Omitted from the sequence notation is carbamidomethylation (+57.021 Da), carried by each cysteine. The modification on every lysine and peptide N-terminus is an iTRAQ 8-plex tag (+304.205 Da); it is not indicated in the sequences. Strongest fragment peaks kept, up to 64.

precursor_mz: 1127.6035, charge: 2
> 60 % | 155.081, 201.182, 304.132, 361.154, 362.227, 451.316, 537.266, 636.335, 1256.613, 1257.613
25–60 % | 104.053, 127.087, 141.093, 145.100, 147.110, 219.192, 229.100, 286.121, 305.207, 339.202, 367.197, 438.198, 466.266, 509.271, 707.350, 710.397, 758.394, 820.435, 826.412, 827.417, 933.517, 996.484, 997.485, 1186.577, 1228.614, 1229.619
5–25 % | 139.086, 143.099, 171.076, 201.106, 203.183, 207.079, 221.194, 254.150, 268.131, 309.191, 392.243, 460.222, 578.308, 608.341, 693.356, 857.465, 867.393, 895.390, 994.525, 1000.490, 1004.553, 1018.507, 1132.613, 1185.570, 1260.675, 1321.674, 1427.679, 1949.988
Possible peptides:
- SGEELIAQQHFGSDK [99%]
Mods: only the fixed ones; Elemental formula: C84[13C]14H156N26[15N]2O32; Explained intensity: 18%; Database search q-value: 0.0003; Taxon: Penaeus vannamei; Order not fixed by the main ion series: G2-E3, G12-D14
Peak identities: y1+ = 451.316; b5+ = 820.435; b4+ = 707.350; b6+ = 933.517; y4+ = 710.397; y6+ = 994.525; b7+ = 1004.553; y5+ = 857.465; b3+ = 578.308; b1+ = 392.243; y9+ = 1321.674; b9+ = 1260.675; b8+ = 1132.613

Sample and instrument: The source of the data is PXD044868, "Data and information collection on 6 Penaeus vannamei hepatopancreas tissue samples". Sample species: Penaeus vannamei. Shrimp (Penaeus vannamei) were injected with dsRNA against interferon regulatory factor (PvIRF) or control EGFP dsRNA, then infected with white spot syndrome virus 12 h later. Hepatopancreas was collected 12 h after infection, pooled into three subgroups per group, and profiled by iTRAQ quantitative proteomics. Sample conditions: material: hepatopancreas; treatment: white spot syndrome virus infection; time: 12 h post infection. Digestion enzyme: trypsin. Run on Q Exactive HF.